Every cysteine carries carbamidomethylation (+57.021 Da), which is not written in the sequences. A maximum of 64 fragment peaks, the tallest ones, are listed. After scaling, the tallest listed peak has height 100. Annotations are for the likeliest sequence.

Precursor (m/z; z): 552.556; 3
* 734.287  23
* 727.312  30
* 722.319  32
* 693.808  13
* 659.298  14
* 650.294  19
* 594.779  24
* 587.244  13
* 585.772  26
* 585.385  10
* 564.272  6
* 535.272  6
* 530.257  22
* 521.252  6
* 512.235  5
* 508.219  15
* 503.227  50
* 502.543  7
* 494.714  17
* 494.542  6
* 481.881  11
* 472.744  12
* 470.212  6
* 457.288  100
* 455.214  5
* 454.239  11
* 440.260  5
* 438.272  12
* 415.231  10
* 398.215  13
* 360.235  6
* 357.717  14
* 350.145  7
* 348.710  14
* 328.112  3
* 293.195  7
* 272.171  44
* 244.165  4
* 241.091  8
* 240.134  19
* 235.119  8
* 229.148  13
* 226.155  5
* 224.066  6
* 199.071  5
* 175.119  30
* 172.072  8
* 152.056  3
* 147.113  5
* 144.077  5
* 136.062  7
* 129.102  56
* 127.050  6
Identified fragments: 175.119 is y1 +R | 360.235 is y3 +GK | 457.288 is y4 +P | 229.148 is y4^2 | 585.385 is y5 +K | 293.195 is y5^2 | 357.717 is y6^2 +E | 415.231 is y7^2 +D | 472.744 is y8^2 +D | 530.257 is y9^2 +D | 594.779 is y10^2 +E | 659.298 is y11^2 +E | 172.072 is b2 +NG | 440.260 is y4-17 | 348.710 is y6-18^2 | 521.252 is y9-18^2 | 585.772 is y10-18^2 | 650.294 is y11-18^2 | 693.808 is y12-98^2 | 734.287 is y12-17^2 | 722.319 is y13-98^2 | 241.091 is b3-98 | 144.077 is a2 | 226.155 is int. KP
Putative peptide: NGS(+79.97)EEDDDEKPGKR - 99%
Modifications: phosphorylation on S3 | Molecular formula: C61H99N20O32P | Bond coverage: 11 of 13 | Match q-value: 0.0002 | Source protein: Ubinuclein-2 (UBN2, Q6ZU65) | Protein positions: 582-595 | Precursor neutral mass: 1654.646 Da | Stretches of unproven order: N1-G2, G12-K13

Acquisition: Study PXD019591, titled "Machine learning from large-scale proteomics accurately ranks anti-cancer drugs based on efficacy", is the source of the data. Organism of origin: Homo sapiens. Conditions of this sample: material: cancer cell line. Cleavage enzyme: trypsin. Instrument used: Q Exactive Plus.